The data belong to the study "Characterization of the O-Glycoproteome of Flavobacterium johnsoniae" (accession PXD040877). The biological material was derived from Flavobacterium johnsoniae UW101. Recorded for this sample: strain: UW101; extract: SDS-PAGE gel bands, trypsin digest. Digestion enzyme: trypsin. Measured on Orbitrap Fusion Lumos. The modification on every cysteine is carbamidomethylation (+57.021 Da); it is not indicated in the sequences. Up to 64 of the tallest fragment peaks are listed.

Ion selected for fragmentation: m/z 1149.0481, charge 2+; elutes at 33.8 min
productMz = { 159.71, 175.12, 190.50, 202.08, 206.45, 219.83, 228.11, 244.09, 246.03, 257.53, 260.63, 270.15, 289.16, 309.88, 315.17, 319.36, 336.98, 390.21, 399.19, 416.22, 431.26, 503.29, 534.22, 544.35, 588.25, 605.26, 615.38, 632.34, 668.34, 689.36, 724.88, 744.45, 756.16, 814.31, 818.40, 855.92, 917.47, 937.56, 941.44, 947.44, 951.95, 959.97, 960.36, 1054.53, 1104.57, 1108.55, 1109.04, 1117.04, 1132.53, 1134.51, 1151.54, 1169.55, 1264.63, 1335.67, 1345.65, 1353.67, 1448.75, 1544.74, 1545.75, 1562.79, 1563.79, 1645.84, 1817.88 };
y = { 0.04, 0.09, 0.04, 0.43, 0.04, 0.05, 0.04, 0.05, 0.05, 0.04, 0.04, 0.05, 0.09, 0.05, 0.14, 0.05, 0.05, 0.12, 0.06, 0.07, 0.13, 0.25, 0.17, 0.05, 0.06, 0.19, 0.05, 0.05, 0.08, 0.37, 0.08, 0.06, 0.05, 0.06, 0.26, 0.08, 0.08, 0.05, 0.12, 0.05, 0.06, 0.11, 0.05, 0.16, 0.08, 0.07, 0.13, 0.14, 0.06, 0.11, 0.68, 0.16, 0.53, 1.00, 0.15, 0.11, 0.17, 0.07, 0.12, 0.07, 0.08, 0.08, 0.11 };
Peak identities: no assignments
First choice: unidentified